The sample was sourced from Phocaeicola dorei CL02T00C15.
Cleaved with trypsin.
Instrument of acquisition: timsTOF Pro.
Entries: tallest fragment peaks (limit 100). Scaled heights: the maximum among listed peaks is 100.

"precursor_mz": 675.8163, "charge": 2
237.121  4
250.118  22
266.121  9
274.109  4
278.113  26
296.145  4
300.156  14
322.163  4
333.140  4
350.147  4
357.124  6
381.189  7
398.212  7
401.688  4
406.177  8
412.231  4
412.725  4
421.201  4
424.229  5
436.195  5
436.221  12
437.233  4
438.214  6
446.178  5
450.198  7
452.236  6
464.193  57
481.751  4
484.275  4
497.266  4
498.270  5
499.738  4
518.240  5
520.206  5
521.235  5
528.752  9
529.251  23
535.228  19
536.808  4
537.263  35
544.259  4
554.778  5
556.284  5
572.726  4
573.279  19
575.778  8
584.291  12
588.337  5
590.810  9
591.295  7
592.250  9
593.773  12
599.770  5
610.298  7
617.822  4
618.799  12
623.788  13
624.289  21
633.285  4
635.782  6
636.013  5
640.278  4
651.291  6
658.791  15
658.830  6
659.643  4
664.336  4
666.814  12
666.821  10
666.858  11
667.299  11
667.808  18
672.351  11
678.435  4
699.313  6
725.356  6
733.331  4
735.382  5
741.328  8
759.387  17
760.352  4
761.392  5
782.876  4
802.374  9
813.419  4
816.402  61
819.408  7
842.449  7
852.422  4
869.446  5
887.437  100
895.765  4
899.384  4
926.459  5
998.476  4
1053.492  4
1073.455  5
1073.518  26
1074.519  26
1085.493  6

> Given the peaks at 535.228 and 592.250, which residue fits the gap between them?
The residue matching the gap of 57.022 is glycine (G), residue mass 57.021.

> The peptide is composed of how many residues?
The peptide is 12 residues long.

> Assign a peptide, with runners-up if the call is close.
* NYWAGSVHSAMK (confidence 99%)

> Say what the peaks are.
250.12	a2
278.11	b2
350.15	int. YW
381.19	int. GSVH
436.20	a3
436.22	y4
446.18	b3-18
464.19	b3
528.75	y10-17^2
535.23	b4
537.26	y10^2
573.28	y5
592.25	b5
618.80	y11^2
666.81	precursor-18^2
667.30	precursor-17^2
672.35	y6
759.39	y7
816.40	y8
887.44	y9
1073.52	y10
1074.52	y10 iso1

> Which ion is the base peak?
The ion at m/z 887.437 is y9, corresponding to the last 9 residues (AGSVHSAMK), charge 1+.